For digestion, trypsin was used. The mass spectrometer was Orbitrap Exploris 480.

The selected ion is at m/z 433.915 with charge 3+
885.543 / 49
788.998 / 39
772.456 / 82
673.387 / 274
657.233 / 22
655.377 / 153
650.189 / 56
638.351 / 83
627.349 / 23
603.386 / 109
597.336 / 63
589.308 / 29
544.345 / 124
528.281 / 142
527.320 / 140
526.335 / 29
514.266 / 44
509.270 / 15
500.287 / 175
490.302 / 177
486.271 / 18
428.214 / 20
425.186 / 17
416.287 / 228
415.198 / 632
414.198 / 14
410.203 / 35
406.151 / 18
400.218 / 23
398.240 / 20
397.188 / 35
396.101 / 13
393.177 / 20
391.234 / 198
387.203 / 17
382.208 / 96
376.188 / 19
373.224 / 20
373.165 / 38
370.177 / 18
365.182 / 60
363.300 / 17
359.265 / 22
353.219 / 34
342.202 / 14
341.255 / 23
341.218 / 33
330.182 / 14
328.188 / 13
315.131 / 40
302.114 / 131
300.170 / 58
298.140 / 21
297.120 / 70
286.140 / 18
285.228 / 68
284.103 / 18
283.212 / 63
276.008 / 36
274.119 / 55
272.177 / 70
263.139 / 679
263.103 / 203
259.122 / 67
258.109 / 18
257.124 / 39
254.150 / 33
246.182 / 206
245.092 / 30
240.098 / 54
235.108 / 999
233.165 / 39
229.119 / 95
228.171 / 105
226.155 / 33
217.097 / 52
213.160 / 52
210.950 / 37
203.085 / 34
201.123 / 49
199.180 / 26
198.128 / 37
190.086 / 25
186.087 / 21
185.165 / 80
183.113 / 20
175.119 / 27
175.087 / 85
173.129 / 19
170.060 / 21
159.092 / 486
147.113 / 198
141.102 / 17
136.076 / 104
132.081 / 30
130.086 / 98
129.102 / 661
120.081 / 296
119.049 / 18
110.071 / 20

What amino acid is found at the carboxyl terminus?
Lysine, written K.

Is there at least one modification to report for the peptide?
No, none.

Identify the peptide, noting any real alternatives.
1. IDWLVEQGIVK [0.99]

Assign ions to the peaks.
129.10 y1-H2O
415.20 b3
159.09 imm(W)
673.39 y6
416.29 y4
246.18 y2
147.11 y1
500.29 a4
655.38 y6-H2O
528.28 b4
527.32 y5-NH3
544.35 y5
228.17 y2-H2O
130.09 y1-NH3
229.12 b2
772.46 y7
297.12 internal EQG-H2O
885.54 y8
201.12 a2
514.27 internal DWLV
315.13 internal EQG
397.19 b3-H2O
627.35 b5
341.26 y3-H2O
359.27 y3
428.21 internal EQGI
398.24 internal QGIV
387.20 a3
342.20 internal LVE
414.20 internal VEQG

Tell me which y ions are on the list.
y1, y2, y3, y4, y5, y6, y7 and y8.

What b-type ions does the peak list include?
b2, b3, b4 and b5.

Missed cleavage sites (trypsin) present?
No missed sites.